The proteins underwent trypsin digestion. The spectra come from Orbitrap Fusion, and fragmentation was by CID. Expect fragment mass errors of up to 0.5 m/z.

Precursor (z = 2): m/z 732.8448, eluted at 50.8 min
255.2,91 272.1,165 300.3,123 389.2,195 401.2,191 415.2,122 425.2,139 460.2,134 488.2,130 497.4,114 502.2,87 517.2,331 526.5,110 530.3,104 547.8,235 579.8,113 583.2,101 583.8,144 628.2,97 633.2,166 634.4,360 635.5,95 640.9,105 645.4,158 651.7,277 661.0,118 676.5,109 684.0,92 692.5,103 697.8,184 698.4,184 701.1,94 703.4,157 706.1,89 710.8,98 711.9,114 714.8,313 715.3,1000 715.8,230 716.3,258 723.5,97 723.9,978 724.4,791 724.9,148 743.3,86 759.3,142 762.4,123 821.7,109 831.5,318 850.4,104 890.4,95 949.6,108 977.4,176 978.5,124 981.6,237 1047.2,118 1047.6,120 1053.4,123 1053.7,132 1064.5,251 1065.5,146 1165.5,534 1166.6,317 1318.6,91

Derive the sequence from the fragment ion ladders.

From precursor m/z 732.8448 and charge 2+, the neutral mass comes to 1463.675 Da.

The y ladder begins at 19.018 (water plus a proton) and is read from the C-terminus:
y(n) 460.2: +441.2 = an unresolved gap
y(n) 517.2: +57.0 = G
y(n) 645.4: +128.2 = K/Q
y(n) 759.3: +113.9 = N
y(n) 890.4: +131.1 = M
y(n) 977.4: +87.0 = S
y(n) 1064.5: +87.1 = S
y(n) 1165.5: +101.0 = T
Subtracting the last y ion from MH+: 299.2 = a gap (could be L/I + W, in either order)

b ions in order from the N-terminus, measured from a proton (1.007):
b2 300.3: +299.3 = a gap (could be L/I + W, in either order)
b3 401.2: +100.9 = T
b4 488.2: +87.0 = S
b(n) 1318.6: +830.4 = an unresolved gap
What remains between the final b ion and the whole peptide (MH+, less water)? 128.1 = K/Q

Between the cleavages of b 1318.6 and y 460.2, by the precursor mass: 313.1 = an unresolved gap

So far the sequence reads <299.3>TSSMN(K/Q)G<313.1>(K/Q), with masses in place of the unread parts.

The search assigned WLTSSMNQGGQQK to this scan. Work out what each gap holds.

The gap of 299.3 is WL, calculated 299.163.
The gap of 313.1 is GQQ, calculated 313.139.
Whole peptide: calculated 1463.683 Da, measured 1463.675.

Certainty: confident
Labelled peaks:
* 723.9 = parent-H2O++
* 1165.5 = y11+
* 517.2 = y5+
* 1166.6 = y11+ 13C
* 1064.5 = y10+
* 401.2 = b3+
* 977.4 = y9+
* 272.1 = a2+
* 645.4 = y6+
* 1065.5 = y10+ 13C
* 759.3 = y7+
* 460.2 = y4+
* 488.2 = b4+
* 978.5 = y9+ 13C
* 300.3 = b2+
* 583.2 = y11++
* 628.2 = y6-NH3+
* 890.4 = y8+
* 1318.6 = b12+